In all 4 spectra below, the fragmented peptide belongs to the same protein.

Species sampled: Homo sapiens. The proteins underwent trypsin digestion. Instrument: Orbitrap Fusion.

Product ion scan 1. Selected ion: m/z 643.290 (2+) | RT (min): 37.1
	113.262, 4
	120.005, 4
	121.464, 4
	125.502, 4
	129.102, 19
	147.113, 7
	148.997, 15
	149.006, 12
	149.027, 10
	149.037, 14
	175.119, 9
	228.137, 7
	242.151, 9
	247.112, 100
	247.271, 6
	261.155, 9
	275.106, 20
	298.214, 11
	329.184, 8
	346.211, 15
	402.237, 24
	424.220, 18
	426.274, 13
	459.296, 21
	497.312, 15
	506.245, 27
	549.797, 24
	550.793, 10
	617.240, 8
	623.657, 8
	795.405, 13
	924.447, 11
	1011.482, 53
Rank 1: C[Carboxymethyl]ISEDQKYGGK
Confidence: 0.99
Other possibilities: none found
Peak identities:
mz,ion
129.102,y1-H2O+
147.113,y1+
247.112,a2+
261.155,y3+
275.106,b2+
424.220,y4+
506.245,y9++
795.405,y7+
924.447,y8+
1011.482,y9+

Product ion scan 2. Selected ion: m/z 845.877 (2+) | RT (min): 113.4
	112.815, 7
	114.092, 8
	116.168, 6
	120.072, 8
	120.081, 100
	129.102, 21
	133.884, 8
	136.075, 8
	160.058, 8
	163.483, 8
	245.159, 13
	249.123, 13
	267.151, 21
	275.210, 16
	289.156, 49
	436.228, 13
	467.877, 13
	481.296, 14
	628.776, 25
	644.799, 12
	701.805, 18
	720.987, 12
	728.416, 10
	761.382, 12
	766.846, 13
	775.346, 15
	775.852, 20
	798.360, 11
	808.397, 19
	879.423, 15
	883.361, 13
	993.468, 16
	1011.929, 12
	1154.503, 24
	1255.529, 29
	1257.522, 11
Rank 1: [Acetyl]-VFFTC[Carboxymethyl]NAC[Carboxymethyl]GESVKK
Confidence: 0.99
Other possibilities: none found
Peak identities:
mz,ion
114.092,a1+
120.081,imm(F)
129.102,y1-H2O+
249.123,internal FT
275.210,y2+
289.156,b2+
436.228,b3+
701.805,y12++
775.346,y13++
775.852,y13++ M+1
808.397,y7+
879.423,y8+
883.361,b7+
993.468,y9+
1154.503,y10+
1255.529,y11+

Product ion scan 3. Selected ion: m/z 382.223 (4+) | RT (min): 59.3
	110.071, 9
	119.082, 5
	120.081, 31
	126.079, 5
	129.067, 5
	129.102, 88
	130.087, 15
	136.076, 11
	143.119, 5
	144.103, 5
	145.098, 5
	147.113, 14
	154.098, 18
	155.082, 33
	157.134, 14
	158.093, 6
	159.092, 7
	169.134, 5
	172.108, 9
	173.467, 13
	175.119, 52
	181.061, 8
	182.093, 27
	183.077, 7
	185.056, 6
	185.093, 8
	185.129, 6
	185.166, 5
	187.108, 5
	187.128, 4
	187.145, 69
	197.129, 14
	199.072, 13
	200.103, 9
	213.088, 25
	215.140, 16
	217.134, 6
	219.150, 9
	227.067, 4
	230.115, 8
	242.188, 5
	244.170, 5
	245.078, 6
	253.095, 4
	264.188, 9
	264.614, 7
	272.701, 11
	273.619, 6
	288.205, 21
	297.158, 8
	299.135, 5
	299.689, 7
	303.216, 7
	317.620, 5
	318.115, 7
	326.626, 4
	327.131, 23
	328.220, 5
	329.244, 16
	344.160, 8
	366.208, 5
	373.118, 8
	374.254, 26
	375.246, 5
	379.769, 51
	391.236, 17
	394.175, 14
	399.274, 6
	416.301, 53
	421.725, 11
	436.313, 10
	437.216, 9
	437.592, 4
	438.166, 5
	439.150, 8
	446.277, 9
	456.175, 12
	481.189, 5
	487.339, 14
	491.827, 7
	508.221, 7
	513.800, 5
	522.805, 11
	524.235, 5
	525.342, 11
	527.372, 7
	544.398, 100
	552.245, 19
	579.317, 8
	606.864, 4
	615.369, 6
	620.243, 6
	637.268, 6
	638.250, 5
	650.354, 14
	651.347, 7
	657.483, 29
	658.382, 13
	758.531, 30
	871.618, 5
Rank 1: QAPDNEITIKKLR
Confidence: 0.99
Other possibilities: none found
Peak identities:
mz,ion
158.093,y1-NH3+
172.108,a2+
175.119,y1+
182.093,b2-H2O+
183.077,b2-NH3+
200.103,b2+
264.188,y4-NH3++
272.701,y4++
288.205,y2+
297.158,b3+
327.131,internal PDN
329.244,y5++
379.769,y6++
394.175,b4-H2O+
399.274,y3-NH3+
416.301,y3+
436.313,y7++
456.175,internal PDNE
491.827,y8-H2O++
508.221,b5-H2O+
527.372,y4-NH3+
544.398,y4+
615.369,y10++
637.268,b6-H2O+
638.250,b6-NH3+
657.483,y5+
758.531,y6+
871.618,y7+

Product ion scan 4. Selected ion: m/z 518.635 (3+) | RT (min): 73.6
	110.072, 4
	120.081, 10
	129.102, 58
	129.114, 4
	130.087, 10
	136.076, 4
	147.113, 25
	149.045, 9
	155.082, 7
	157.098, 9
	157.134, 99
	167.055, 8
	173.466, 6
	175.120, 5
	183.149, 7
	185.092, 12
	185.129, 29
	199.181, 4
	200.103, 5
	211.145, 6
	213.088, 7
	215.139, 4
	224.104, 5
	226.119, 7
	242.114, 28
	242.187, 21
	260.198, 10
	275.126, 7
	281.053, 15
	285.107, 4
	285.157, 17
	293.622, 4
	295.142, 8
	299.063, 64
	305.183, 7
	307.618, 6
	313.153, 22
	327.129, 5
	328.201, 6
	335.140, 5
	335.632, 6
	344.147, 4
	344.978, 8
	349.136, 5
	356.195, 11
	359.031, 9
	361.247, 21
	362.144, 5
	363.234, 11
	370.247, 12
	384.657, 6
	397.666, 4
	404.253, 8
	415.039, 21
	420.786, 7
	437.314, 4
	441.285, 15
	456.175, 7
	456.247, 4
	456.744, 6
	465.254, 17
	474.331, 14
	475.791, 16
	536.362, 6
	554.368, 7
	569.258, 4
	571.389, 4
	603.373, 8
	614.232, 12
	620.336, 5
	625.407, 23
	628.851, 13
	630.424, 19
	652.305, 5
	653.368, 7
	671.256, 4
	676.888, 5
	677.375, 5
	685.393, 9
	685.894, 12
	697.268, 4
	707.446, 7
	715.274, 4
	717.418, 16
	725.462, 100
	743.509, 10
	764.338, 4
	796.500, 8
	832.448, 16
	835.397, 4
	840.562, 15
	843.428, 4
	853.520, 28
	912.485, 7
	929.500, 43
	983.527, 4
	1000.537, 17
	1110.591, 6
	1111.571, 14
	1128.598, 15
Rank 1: AILKQAPDNEITIK
Confidence: 0.99
Other possibilities: none found
Peak identities:
mz,ion
129.102,y1-H2O+
130.087,y1-NH3+
147.113,y1+
157.134,a2+
185.129,b2+
242.187,y2-H2O+
260.198,y2+
328.201,internal KQA
361.247,y3+
370.247,internal LKQ
441.285,internal LKQA
456.175,internal PDNE
456.247,y8-H2O++
456.744,y8-NH3++
465.254,y8++
474.331,y4+
536.362,b5-H2O+
554.368,b5+
569.258,internal PDNEI
603.373,y5+
620.336,y11-NH3++
625.407,b6+
628.851,y11++
685.393,y12++
685.894,y12++ M+1
717.418,y6+
832.448,y7+
929.500,y8+
1000.537,y9+
1110.591,y10-H2O+
1111.571,y10-NH3+
1128.598,y10+

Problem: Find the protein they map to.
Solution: Cell growth-regulating nucleolar protein (LYAR, Q9NX58).

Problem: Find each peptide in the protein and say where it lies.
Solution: VFFTCNACGESVKK (2-15), CISEDQKYGGK (51-61), AILKQAPDNEITIK (317-330), QAPDNEITIKKLR (321-333).

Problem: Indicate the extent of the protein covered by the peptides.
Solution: Covered: 42 of 379 residues = 11%.